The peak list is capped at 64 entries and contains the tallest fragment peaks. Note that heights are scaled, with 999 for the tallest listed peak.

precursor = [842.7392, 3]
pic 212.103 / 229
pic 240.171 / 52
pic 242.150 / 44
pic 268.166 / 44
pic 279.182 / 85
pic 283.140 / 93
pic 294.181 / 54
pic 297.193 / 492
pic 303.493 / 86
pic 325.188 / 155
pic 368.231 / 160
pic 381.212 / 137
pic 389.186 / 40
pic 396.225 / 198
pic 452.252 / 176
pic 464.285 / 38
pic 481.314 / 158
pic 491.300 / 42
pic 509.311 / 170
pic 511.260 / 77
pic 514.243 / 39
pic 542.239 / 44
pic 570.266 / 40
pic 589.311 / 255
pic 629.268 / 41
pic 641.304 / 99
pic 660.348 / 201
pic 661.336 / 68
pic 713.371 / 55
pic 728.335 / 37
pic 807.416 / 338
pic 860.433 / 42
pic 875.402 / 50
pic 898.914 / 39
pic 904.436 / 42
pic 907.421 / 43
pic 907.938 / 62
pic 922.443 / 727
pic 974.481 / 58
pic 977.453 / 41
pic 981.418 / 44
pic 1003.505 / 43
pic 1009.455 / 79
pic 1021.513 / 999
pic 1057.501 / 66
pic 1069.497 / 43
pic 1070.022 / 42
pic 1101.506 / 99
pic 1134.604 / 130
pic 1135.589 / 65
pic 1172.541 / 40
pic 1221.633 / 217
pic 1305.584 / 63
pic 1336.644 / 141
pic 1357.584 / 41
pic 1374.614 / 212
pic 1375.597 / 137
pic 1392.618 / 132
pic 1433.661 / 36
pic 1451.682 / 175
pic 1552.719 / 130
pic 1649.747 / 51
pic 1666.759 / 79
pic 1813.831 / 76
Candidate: GPGIALGM(+15.99)FNTDDSIVDFAHASFK
Estimated confidence: 99%
Formula: C113H168N28O36S
Calculated monoisotopic mass: 2525.1897 Da
Precursor mass error: +2.4 ppm
Cleavages seen: 19 of 23
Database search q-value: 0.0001
Residues whose order the peaks leave open: G1-G3, G7-M8, F23-K24
Fragment annotation: b3 212.103 | int. GIA 242.150 | int. PGI 268.166 | y2 294.181 | a4 297.193 | b4 325.188 | a5 368.231 | y3 381.212 | int. ALGM(+15.99) 389.186 | b5 396.225 | y4 452.252 | a6 481.314 | b6-H2O 491.300 | b6 509.311 | y9(2+) 511.260 | y5 589.311 | y6 660.348 | b8 713.371 | y7 807.416 | b9 860.433 | y16-NH3(2+) 898.914 | y8-H2O 904.436 | y16(2+) 907.421 | y8 922.443 | b10 974.481 | y18-CH4SO(2+) 977.453 | y9-H2O 1003.505 | y18(2+) 1009.455 | y9 1021.513 | b11-H2O 1057.501 | y20(2+) 1101.506 | y10 1134.604 | b12-H2O 1172.541 | y11 1221.633 | b13 1305.584 | y12 1336.644 | b14-H2O 1374.614 | b14-NH3 1375.597 | b14 1392.618 | y13-H2O 1433.661 | y13 1451.682 | y14 1552.719 | y15-NH3 1649.747 | y15 1666.759 | y16 1813.831

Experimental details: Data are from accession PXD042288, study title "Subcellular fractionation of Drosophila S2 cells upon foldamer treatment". The biological source of the sample is Drosophila melanogaster. Conditions of this sample: material: cultured cells; medium: Schneider's Drosophila medium; time: 48 h. The digesting enzyme was trypsin. Note that the data were acquired on Q Exactive HF with HCD fragmentation.